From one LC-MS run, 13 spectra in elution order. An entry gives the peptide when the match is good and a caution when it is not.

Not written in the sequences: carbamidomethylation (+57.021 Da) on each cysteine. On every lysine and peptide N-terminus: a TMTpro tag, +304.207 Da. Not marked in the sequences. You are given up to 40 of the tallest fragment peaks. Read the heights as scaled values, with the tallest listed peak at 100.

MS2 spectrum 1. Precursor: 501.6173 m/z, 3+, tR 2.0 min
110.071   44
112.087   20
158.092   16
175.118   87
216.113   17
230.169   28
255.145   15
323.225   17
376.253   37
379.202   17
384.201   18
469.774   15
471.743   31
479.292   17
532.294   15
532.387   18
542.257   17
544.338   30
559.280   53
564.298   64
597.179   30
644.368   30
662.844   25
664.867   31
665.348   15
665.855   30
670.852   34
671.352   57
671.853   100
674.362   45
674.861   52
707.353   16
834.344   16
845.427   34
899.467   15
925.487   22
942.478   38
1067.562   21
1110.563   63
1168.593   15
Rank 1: APAPFRPASER
Certainty: 0.90
Modifications: only the fixed ones; Monoisotopic mass: 1501.8326 Da; Share of listed intensity explained: 41%; Protein match: 182 kDa tankyrase-1-binding protein (TNKS1BP1, Q9C0C2); Protein's organism: Homo sapiens
Peak identities:
y1 175.118
y10²⁺ 564.298
y10-NH3 1110.563
y5 559.280
y8-NH3 942.478
b1 376.253
y7-NH3 845.427
b10²⁺ 664.867
y8-NH3²⁺ 471.743
b3 544.338
Imm-R-NH3 112.087
y5-NH3 542.257
y1-NH3 158.092

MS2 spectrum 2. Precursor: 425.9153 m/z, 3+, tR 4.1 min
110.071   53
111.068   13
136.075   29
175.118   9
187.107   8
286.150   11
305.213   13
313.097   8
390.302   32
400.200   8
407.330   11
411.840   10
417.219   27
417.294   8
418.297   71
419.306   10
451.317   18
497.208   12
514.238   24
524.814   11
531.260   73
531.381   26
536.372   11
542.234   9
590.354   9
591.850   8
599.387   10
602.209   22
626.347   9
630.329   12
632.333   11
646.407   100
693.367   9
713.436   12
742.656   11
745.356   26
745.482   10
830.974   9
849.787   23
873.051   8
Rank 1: LLDVNNQR
Certainty: 0.99
Modifications: only the fixed ones; Monoisotopic mass: 1274.7267 Da; Share of listed intensity explained: 55%; Protein match: Agrin (AGRN, O00468); Protein's organism: Homo sapiens
Peak identities:
b3 646.407
y4 531.260
b1 418.297
a1 390.302
y3 417.219
y6 745.356
b2 531.381
y4-NH3 514.238
cleaved tag 305.213
y5 630.329
y2-NH3 286.150
b4 745.482
y1 175.118

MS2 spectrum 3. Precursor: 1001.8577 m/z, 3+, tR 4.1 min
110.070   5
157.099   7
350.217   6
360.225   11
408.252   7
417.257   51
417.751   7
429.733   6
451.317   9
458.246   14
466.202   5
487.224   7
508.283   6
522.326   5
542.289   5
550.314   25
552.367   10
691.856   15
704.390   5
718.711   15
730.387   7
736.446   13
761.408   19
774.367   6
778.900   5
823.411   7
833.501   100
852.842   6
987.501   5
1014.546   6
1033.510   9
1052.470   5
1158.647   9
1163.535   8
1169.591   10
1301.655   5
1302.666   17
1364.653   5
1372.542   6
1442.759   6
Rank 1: TGSPGGPGVSGGSPAGGAGGGSSGLPPSTK
Certainty: 0.90
Modifications: only the fixed ones; Monoisotopic mass: 3002.5554 Da; Share of listed intensity explained: 58%; Protein match: Cytoplasmic dynein 1 light intermediate chain 1 (DYNC1LI1, Q9Y6G9); Protein's organism: Homo sapiens
Peak identities:
y5 833.501
y5²⁺ 417.257
b3 550.314
b6 761.408
b13 1302.666
y4 736.446
y2 552.367
y1 451.317
y14-NH3²⁺ 730.387
y5-H2O²⁺ 408.252
b9 1014.546
b5 704.390
a3 522.326

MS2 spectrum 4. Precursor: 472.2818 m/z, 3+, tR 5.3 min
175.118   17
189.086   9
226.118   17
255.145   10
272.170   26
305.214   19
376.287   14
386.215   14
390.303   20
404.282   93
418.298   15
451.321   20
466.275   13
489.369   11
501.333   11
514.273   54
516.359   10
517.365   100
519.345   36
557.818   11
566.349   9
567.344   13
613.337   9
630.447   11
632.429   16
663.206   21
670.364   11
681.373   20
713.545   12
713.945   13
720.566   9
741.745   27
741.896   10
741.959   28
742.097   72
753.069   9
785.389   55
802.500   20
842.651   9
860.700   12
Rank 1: VLLDGVQNPR
Certainty: 0.99
Modifications: only the fixed ones; Monoisotopic mass: 1413.8265 Da; Share of listed intensity explained: 53%; Protein match: Complement C3 (C3, P01024); Protein's organism: Homo sapiens
Peak identities:
b2 517.365
b1 404.282
y7 785.389
y4 514.273
y2 272.170
b5 802.500
cleaved tag 305.214
y1 175.118
a1 376.287
y3 386.215
prec-H2O³⁺ 466.275
a2 489.369
y6 670.364
b3 630.447
y2-NH3 255.145
y5 613.337

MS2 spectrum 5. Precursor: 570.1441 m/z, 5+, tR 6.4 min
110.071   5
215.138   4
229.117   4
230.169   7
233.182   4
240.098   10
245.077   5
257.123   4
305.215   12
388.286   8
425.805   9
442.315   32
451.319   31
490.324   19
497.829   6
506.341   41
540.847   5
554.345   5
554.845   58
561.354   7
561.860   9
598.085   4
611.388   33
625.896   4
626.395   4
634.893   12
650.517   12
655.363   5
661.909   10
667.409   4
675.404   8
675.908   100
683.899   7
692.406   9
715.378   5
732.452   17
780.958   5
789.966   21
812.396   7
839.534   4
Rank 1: KLEELELDEQQKK
Certainty: 0.99
Modifications: only the fixed ones; Monoisotopic mass: 2845.6907 Da; Share of listed intensity explained: 78%; Protein match: Dual specificity mitogen-activated protein kinase kinase 2 (MAP2K2, P36507); Protein's organism: Homo sapiens
Peak identities:
b6²⁺ 675.908
b4²⁺ 554.845
y3²⁺ 506.341
b5²⁺ 611.388
y2²⁺ 442.315
y1 451.319
b8²⁺ 789.966
b3²⁺ 490.324
b7²⁺ 732.452
y5²⁺ 634.893
cleaved tag 305.215
y6²⁺ 692.406
y4-NH3²⁺ 561.860
b2²⁺ 425.805
y6-NH3²⁺ 683.899
y3-NH3²⁺ 497.829
DE internal 245.077
b8-H2O²⁺ 780.958
LD internal 229.117
QQ internal 257.123

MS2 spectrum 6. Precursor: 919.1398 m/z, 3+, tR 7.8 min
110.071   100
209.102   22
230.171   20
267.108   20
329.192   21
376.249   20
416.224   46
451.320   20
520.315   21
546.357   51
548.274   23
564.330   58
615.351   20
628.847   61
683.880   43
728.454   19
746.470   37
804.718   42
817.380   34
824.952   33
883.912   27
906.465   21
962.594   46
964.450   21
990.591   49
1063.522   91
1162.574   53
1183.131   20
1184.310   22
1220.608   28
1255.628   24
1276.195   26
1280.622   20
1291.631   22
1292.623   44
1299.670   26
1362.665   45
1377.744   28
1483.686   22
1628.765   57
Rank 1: ALGISPFHEHAEVVFTANDSGPR
Certainty: 0.99
Modifications: only the fixed ones; Monoisotopic mass: 2754.4050 Da; Share of listed intensity explained: 62%; Protein match: Transthyretin (TTR, P02766); Protein's organism: Homo sapiens
Peak identities:
Imm-H 110.071
y10 1063.522
b9²⁺ 628.847
b8²⁺ 564.330
y15 1628.765
y11 1162.574
b3 546.357
b7 990.591
y4 416.224
a7 962.594
y13 1362.665
b5 746.470
y8 817.380
HA internal 209.102
y12 1291.631
y3 329.192
y9 964.450
HE internal 267.108
b1 376.249
b5-H2O 728.454

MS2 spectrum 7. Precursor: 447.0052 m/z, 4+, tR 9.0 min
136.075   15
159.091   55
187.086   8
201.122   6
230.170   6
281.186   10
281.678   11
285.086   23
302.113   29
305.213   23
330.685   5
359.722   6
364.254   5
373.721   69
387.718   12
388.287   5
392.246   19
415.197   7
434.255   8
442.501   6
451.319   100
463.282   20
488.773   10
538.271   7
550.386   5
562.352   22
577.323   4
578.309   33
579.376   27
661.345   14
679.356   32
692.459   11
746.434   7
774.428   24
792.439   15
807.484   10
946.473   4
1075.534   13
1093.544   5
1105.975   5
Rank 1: SADTLWDIQK
Certainty: 0.99
Modifications: only the fixed ones; Monoisotopic mass: 1783.9965 Da; Share of listed intensity explained: 70%; Protein match: L-lactate dehydrogenase B chain (LDHB, P07195); Protein's organism: Homo sapiens
Peak identities:
y1 451.319
Imm-W 159.091
b3 578.309
b4 679.356
WD internal 302.113
y2 579.376
b5-H2O 774.428
cleaved tag 305.213
y2-NH3 562.352
b2 463.282
b1 392.246
b5 792.439
b4-H2O 661.345
b7-H2O 1075.534
y3 692.459
y2-NH3²⁺ 281.678
y4 807.484
y5-NH3²⁺ 488.773
LWD internal 415.197
prec-H2O⁴⁺ 442.501
b7 1093.544
a1 364.254

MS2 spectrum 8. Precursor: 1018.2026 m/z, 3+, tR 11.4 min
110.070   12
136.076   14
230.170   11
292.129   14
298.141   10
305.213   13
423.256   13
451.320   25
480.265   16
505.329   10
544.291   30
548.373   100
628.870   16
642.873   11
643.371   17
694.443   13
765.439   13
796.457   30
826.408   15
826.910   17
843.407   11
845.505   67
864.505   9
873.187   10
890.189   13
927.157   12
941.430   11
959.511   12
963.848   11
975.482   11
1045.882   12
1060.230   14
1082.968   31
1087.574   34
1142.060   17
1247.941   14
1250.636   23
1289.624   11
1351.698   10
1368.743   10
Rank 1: TVYQYQYTNWSVEQLPAEPK
Certainty: 0.90
Modifications: only the fixed ones; Monoisotopic mass: 3051.5839 Da; Share of listed intensity explained: 49%; Protein match: Receptor-type tyrosine-protein phosphatase C (PTPRC, P08575); Protein's organism: Homo sapiens
Peak identities:
y2 548.373
y5 845.505
b6 1087.574
b4 796.457
y1 451.320
b7 1250.636
Imm-Y 136.076
YQ internal 292.129
y5²⁺ 423.256
cleaved tag 305.213
b5 959.511
b2 505.329
PAE internal 298.141

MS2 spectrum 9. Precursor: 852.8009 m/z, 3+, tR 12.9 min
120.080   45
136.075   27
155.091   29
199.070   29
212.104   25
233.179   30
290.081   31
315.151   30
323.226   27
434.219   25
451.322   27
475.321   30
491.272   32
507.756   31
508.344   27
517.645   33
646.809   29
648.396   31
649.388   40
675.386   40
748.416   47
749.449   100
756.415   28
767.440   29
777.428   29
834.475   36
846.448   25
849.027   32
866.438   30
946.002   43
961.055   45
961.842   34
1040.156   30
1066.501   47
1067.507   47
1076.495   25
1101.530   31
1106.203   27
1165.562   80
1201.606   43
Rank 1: TIEECEVILM(+15.99)VGLPGSGK
Certainty: 0.90
Modifications: oxidation on M10; Monoisotopic mass: 2555.3836 Da; Share of listed intensity explained: 30%; Protein match: Heterogeneous nuclear ribonucleoprotein U-like protein 2 (HNRNPUL2, Q1KMD3); Protein's organism: Homo sapiens
Peak identities:
y5 749.449
b7 1165.562
b6 iso1 1067.507
b6 1066.501
y15-H2O²⁺ 946.002
b3 648.396
b4 777.428
y2 508.344
y1 451.322

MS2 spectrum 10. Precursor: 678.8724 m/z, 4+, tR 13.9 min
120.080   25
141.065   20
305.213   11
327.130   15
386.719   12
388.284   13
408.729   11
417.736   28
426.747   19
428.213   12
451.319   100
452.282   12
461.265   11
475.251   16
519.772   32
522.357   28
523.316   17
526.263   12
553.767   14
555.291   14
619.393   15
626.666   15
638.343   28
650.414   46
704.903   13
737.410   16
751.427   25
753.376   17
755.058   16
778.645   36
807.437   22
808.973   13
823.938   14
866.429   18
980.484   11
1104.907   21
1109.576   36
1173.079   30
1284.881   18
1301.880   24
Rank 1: FADLSEAANRNNDALRQAK
Certainty: 0.90
Modifications: only the fixed ones; Monoisotopic mass: 2711.4600 Da; Share of listed intensity explained: 38%; Protein match: Vimentin (VIM, P08670); Protein's organism: Homo sapiens
Peak identities:
y1 451.319
y3 650.414
b8 1109.576
y2 522.357
b3 638.343
Imm-F 120.080
b4 751.427
b2 523.316
b1 452.282
cleaved tag 305.213

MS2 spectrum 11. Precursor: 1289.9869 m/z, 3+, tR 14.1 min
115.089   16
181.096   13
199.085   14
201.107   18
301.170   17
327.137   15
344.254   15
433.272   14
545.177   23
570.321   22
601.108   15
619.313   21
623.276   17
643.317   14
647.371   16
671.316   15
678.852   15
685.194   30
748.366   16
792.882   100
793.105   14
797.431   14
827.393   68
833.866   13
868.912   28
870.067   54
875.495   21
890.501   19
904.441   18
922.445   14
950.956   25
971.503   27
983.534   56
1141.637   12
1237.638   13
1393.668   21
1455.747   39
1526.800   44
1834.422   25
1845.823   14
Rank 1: YAGEFEHVFEASTAGVTLQAPQLDINTVAAGGGSR
Certainty: 0.60
Not ruled out: other (0.40)
Peak identities:
b11²⁺ 792.882
b12-H2O²⁺ 827.393
y16 1526.800
y15 1455.747
b15²⁺ 950.956
b8²⁺ 619.313
b10-H2O²⁺ 748.366
b14²⁺ 922.445
b8 1237.638

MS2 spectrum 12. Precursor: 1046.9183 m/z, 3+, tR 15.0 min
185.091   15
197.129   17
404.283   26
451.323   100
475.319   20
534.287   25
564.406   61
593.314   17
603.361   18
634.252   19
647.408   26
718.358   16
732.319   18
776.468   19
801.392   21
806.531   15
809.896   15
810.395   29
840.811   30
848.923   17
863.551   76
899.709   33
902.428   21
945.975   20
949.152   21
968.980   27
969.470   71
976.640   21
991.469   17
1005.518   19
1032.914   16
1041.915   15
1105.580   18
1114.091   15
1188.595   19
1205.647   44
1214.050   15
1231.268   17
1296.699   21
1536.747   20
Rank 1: VATAQDDVTGDGTTSNVLIIGELLK
Certainty: 0.90
Modifications: only the fixed ones; Monoisotopic mass: 3137.7317 Da; Share of listed intensity explained: 41%; Protein match: T-complex protein 1 subunit zeta-2 (CCT6B, Q92526); Protein's organism: Homo sapiens
Peak identities:
y1 451.323
y5 863.551
y2 564.406
b9 1205.647
b1 404.283
b4 647.408
y6 976.640
b2 475.319
b7 1005.518
b9-NH3 1188.595
y4 806.531

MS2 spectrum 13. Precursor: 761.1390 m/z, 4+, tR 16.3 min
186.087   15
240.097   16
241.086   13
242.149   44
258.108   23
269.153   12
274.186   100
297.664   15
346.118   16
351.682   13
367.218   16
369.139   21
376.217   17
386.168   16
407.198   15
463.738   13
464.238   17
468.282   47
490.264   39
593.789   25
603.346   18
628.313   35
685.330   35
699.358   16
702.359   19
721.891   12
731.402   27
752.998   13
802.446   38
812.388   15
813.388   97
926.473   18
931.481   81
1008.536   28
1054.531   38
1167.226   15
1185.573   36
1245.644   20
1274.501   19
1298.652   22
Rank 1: YCGQLQMIQEQISNLEAQITDVR
Certainty: 0.99
Modifications: only the fixed ones; Monoisotopic mass: 3040.5282 Da; Share of listed intensity explained: 71%; Protein match: Keratin, type I cytoskeletal 9 (KRT9, P35527); Protein's organism: Homo sapiens
Peak identities:
y2 274.186
b4 813.388
y8 931.481
b1 468.282
QL internal 242.149
y4 490.264
b6 1054.531
y7 802.446
b7 1185.573
b2 628.313
b3 685.330
y6 731.402
QE internal 258.108
b8 1298.652
y11 1245.644
y5 603.346
b5 926.473
QE-H2O internal 240.097
QEQ internal 386.168
CGQ internal 346.118
GQ internal 186.087

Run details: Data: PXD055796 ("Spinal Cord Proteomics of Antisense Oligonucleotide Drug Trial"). Sample: Homo sapiens. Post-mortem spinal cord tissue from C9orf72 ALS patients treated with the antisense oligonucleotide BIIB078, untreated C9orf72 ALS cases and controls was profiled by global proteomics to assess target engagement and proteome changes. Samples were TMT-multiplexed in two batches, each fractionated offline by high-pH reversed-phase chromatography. Experimental condition: run type: fraction series; material: spinal cord tissue; extract: high-pH reversed-phase peptide fraction; fraction: 87. Protease for the digest: trypsin. Data were collected with HCD fragmentation on Orbitrap Astral.